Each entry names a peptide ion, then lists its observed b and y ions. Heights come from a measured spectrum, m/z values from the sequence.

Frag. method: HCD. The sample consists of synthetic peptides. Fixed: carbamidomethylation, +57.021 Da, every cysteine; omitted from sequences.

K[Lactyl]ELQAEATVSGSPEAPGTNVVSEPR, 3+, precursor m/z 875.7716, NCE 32
175.1190 Th / 84 (y1)
272.1717 Th / 501 (y2)
321.6765 Th / 20 (b5 2+)
330.1660 Th / 157 (b2)
386.1978 Th / 23 (b6 2+)
401.2143 Th / 94 (y3)
421.7163 Th / 47 (b7 2+)
443.2500 Th / 145 (b3)
472.2402 Th / 34 (b8 2+)
488.2463 Th / 169 (y4)
521.7744 Th / 39 (b9 2+)
528.2776 Th / 231 (y10 2+)
563.7962 Th / 73 (y11 2+)
571.3086 Th / 146 (b4)
587.3148 Th / 227 (y5)
642.3457 Th / 65 (b5)
676.8439 Th / 300 (y13 2+)
686.3832 Th / 37 (y6)
750.3648 Th / 8 (b14 2+)
771.3883 Th / 220 (b6)
785.8834 Th / 13 (b15 2+)
800.4261 Th / 133 (y7)
834.4098 Th / 12 (b16 2+)
842.4254 Th / 86 (b7)
892.4447 Th / 8 (y18 2+)
901.4738 Th / 46 (y8)
913.4443 Th / 12 (b18 2+)
943.4731 Th / 118 (b8)
958.4952 Th / 153 (y9)
1042.5415 Th / 59 (b9)
1055.5480 Th / 999 (y10)
1069.5342 Th / 9 (b21 2+)
1126.5851 Th / 140 (y11)
1177.5715 Th / 21 (b23 2+)
1186.5950 Th / 3 (b11)
1255.6277 Th / 18 (y12)
1273.6271 Th / 20 (b12)
1352.6804 Th / 433 (y13)
1439.7125 Th / 46 (y14)
1496.7340 Th / 65 (y15)
1570.7595 Th / 10 (b15)
1583.7660 Th / 39 (y16)

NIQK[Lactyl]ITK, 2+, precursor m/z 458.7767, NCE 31
147.1128 Th / 249 (y1)
228.1343 Th / 281 (b2)
248.1605 Th / 265 (y2)
335.2001 Th / 2 (b5 2+)
345.2133 Th / 33 (y5 2+)
356.1928 Th / 72 (b3)
361.2445 Th / 150 (y3)
401.7553 Th / 87 (y6 2+)
556.3090 Th / 64 (b4)
561.3607 Th / 353 (y4)
669.3930 Th / 7 (b5)
689.4192 Th / 999 (y5)
770.4407 Th / 10 (b6)
802.5033 Th / 59 (y6)

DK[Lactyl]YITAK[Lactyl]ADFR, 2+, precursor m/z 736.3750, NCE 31
175.1190 Th / 209 (y1)
316.1503 Th / 999 (b2)
322.1874 Th / 533 (y2)
390.2060 Th / 2 (y6 2+)
437.2143 Th / 65 (y3)
479.2137 Th / 371 (b3)
497.2718 Th / 48 (y8 2+)
508.2514 Th / 149 (y4)
578.8035 Th / 48 (y9 2+)
592.2977 Th / 27 (b4)
678.8615 Th / 10 (y10 2+)
693.3454 Th / 45 (b5)
708.3675 Th / 144 (y5)
764.3825 Th / 40 (b6)
779.4046 Th / 195 (y6)
880.4523 Th / 723 (y7)
964.4986 Th / 4 (b7)
993.5364 Th / 427 (y8)
1035.5356 Th / 17 (b8)
1156.5997 Th / 452 (y9)
1356.7158 Th / 5 (y10)

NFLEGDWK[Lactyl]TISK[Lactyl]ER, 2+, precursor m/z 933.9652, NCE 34
175.1190 Th / 528 (y1)
262.1186 Th / 706 (b2)
304.1616 Th / 147 (y2)
375.2027 Th / 641 (b3)
504.2453 Th / 86 (b4)
504.2776 Th / 106 (y3)
591.3097 Th / 684 (y4)
704.3937 Th / 254 (y5)
805.4414 Th / 839 (y6)
1005.5575 Th / 571 (y7)
1191.6368 Th / 632 (y8)
1306.6637 Th / 270 (y9)
1363.6528 Th / 999 (b11)
1363.6852 Th / 999 (y10)
1492.7278 Th / 726 (y11)
1605.8119 Th / 326 (y12)

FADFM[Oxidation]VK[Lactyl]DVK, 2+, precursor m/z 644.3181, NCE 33
147.1128 Th / 730 (y1)
219.1128 Th / 999 (b2)
246.1812 Th / 762 (y2)
334.1397 Th / 941 (b3)
361.2082 Th / 445 (y3)
477.7519 Th / 116 (y7 2+)
481.2082 Th / 96 (b4)
561.3243 Th / 753 (y4)
660.3926 Th / 807 (y5)
727.3120 Th / 59 (b6)
807.4280 Th / 597 (y6)
954.4965 Th / 469 (y7)
1069.5234 Th / 756 (y8)
1140.5605 Th / 352 (y9)

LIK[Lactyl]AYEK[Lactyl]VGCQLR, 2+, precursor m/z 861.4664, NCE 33
175.1190 Th / 999 (y1)
227.1754 Th / 93 (b2)
366.6947 Th / 62 (y6 2+)
416.2616 Th / 56 (y3)
427.2915 Th / 367 (b3)
498.3286 Th / 82 (b4)
633.3137 Th / 129 (y5)

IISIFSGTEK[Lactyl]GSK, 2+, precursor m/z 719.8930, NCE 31
147.1128 Th / 124 (y1)
227.1754 Th / 683 (b2)
234.1448 Th / 50 (y2)
291.1663 Th / 129 (y3)
314.2074 Th / 485 (b3)
361.1900 Th / 5 (y6 2+)
427.2915 Th / 41 (b4)
433.2167 Th / 20 (y8 2+)
491.2824 Th / 268 (y4)
506.7509 Th / 90 (y9 2+)
563.2930 Th / 30 (y10 2+)
574.3599 Th / 14 (b5)
606.8090 Th / 4 (y11 2+)
620.3250 Th / 102 (y5)
661.3920 Th / 7 (b6)
718.4134 Th / 1 (b7)
721.3727 Th / 85 (y6)
778.3941 Th / 337 (y7)
865.4261 Th / 749 (y8)
948.5037 Th / 3 (b9)
1012.4946 Th / 921 (y9)
1125.5786 Th / 151 (y10)
1148.6198 Th / 15 (b10)
1212.6107 Th / 999 (y11)
1325.6947 Th / 52 (y12)

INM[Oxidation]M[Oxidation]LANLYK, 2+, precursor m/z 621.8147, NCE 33
147.1128 Th / 811 (y1)
228.1343 Th / 854 (b2)
310.1761 Th / 698 (y2)
375.1697 Th / 216 (b3)
423.2602 Th / 285 (y3)
508.2512 Th / 276 (y8 2+)
522.2051 Th / 124 (b4)
537.3031 Th / 440 (y4)
565.2726 Th / 270 (y9 2+)
608.3402 Th / 999 (y5)
706.3262 Th / 145 (b6)
721.4243 Th / 807 (y6)
820.3692 Th / 133 (b7)
868.4597 Th / 623 (y7)
1015.4951 Th / 288 (y8)
1129.5381 Th / 159 (y9)

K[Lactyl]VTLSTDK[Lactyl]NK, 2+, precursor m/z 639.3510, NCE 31
147.1128 Th / 57 (y1)
261.1557 Th / 77 (y2)
300.1918 Th / 328 (b2)
401.2395 Th / 308 (b3)
439.2349 Th / 4 (y7 2+)
461.2718 Th / 166 (y3)
489.7588 Th / 2 (y8 2+)
509.2768 Th / 2 (b8 2+)
514.3235 Th / 21 (b4)
576.2988 Th / 72 (y4)
601.3555 Th / 11 (b5)
677.3464 Th / 100 (y5)
764.3785 Th / 383 (y6)
817.4302 Th / 12 (b7)
877.4625 Th / 184 (y7)
978.5102 Th / 999 (y8)
1017.5463 Th / 2 (b8)
1077.5786 Th / 104 (y9)
1131.5892 Th / 1 (b9)

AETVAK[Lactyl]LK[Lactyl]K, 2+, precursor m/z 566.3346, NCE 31
147.1128 Th / 595 (y1)
201.0870 Th / 261 (b2)
347.2289 Th / 523 (y2)
401.2031 Th / 410 (b4)
460.3130 Th / 230 (y3)
466.2948 Th / 689 (y7 2+)
493.2819 Th / 11 (b8 2+)
530.8160 Th / 28 (y8 2+)
660.4291 Th / 405 (y4)
672.3563 Th / 35 (b6)
731.4662 Th / 999 (y5)
785.4404 Th / 47 (b7)
931.5823 Th / 405 (y7)
985.5565 Th / 12 (b8)

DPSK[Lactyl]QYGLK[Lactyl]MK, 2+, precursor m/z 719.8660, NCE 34
147.1128 Th / 186 (y1)
213.0870 Th / 243 (b2)
278.1533 Th / 350 (y2)
300.1190 Th / 178 (b3)
478.2694 Th / 547 (y3)
500.2351 Th / 147 (b4)
570.3101 Th / 39 (y8 2+)
591.3535 Th / 119 (y4)
628.2937 Th / 148 (b5)
648.3749 Th / 657 (y5)
662.3525 Th / 246 (y10 2+)
791.3570 Th / 62 (b6)
811.4382 Th / 999 (y6)
848.3785 Th / 56 (b7)
939.4968 Th / 546 (y7)
961.4625 Th / 86 (b8)
1139.6129 Th / 332 (y8)
1161.5786 Th / 34 (b9)
1226.6449 Th / 358 (y9)